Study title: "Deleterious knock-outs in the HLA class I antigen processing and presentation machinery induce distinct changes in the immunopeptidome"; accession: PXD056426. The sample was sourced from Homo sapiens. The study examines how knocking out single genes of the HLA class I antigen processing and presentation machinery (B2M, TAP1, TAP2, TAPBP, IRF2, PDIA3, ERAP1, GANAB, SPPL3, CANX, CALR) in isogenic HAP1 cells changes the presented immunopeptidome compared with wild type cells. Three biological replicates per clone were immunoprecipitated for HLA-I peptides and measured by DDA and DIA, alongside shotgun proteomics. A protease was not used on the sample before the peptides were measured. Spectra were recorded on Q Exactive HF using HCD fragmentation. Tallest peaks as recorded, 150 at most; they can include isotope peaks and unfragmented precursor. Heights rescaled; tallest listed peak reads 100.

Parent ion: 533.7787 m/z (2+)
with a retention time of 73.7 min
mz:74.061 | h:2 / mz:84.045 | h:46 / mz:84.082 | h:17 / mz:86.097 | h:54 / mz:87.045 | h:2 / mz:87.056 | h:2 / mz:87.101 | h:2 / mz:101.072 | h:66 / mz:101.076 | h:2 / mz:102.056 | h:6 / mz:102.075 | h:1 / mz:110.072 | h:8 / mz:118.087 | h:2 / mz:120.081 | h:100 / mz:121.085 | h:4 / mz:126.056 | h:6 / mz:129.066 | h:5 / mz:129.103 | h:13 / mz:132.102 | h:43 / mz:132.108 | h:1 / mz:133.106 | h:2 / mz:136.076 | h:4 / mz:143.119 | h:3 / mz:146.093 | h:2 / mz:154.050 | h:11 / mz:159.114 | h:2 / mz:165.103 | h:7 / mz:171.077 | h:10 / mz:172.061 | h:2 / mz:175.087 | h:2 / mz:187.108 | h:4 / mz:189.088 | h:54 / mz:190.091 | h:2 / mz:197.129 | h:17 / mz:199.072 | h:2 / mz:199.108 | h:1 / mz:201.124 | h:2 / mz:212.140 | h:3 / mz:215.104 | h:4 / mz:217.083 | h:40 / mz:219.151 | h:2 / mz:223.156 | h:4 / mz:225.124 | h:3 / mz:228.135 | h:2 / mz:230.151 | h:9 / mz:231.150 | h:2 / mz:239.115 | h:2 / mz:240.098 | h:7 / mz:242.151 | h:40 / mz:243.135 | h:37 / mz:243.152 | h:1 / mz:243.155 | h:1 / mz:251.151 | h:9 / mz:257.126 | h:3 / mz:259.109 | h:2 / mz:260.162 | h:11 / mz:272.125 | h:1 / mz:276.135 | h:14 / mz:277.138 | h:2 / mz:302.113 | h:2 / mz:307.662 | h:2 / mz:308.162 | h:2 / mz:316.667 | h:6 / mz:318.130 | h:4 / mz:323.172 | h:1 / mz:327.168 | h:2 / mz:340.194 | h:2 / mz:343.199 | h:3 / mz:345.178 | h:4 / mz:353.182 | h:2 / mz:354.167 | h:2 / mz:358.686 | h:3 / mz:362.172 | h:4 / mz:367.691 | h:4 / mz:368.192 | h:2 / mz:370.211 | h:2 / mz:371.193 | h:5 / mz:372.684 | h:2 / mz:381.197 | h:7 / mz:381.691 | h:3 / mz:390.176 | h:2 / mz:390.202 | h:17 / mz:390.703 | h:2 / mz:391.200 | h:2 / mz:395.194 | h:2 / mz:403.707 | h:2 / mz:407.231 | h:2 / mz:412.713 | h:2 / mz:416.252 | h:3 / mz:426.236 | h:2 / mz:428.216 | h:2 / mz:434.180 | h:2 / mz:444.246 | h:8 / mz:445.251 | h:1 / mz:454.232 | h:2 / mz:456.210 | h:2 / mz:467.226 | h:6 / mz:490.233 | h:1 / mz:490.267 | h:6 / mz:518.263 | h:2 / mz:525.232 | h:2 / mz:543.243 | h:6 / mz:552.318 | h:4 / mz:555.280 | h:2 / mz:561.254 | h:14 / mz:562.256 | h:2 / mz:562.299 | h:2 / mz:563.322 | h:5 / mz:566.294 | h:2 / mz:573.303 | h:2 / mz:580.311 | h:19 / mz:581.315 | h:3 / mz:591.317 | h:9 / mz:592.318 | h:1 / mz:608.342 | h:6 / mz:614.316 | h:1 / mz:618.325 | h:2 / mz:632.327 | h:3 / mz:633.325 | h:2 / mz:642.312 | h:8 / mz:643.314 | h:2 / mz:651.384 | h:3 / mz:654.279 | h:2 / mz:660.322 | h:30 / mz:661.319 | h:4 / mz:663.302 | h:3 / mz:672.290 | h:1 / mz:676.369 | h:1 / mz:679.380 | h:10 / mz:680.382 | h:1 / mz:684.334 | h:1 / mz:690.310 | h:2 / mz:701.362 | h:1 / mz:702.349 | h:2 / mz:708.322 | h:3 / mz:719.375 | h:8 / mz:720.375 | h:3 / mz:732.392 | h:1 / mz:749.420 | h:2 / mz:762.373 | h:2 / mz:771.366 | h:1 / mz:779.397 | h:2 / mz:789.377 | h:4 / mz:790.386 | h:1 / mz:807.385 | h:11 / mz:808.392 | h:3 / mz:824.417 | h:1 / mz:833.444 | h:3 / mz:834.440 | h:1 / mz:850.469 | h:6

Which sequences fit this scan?
1) SETKDVFQL (confidence 99%)

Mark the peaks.
132.102: y1
260.162: y2
407.231: y3
749.420: y6
850.469: y7
217.083: b2
318.130: b3
561.254: b5
660.322: b6
807.385: b7
242.151: y2-H2O
243.135: y2-NH3
390.202: y3-NH3
732.392: y6-NH3
833.444: y7-NH3
199.072: b2-H2O
428.216: b4-H2O
215.104: b4-NH3++
543.243: b5-H2O
272.125: b5-H2O++
642.312: b6-H2O
789.377: b7-H2O
395.194: b7-H2O++
189.088: a2
632.327: a6
779.397: a7
212.140: int(TK-H2O)
230.151: int(TK)
276.135: int(FQ)
327.168: int(TKD-H2O)
343.199: int(KDV)
345.178: int(TKD)
362.172: int(DVF)
444.246: int(TKDV)
490.233: int(DVFQ)
490.267: int(KDVF)
74.061: Imm-T
84.045: Imm-E-H2O
84.082: Imm-K-NH3
86.097: Imm-L/I
101.072: Imm-Q
102.056: Imm-E
120.081: Imm-F
87.101: Imm-L/I isotope
102.075: Imm-Q isotope
121.085: Imm-F isotope
133.106: y1 isotope
190.091: a2 isotope
243.152: y2-H2O isotope
243.155: y2-H2O isotope
277.138: int(FQ) isotope
445.251: int(TKDV) isotope
562.256: b5 isotope
633.325: a6 isotope
643.314: b6-H2O isotope
661.319: b6 isotope
790.386: b7-H2O isotope
808.392: b7 isotope
834.440: y7-NH3 isotope

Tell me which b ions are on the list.
b2, b3, b5, b6 and b7.

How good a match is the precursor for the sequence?
The mass error is +8.1 ppm, as the calculated m/z is 533.7744.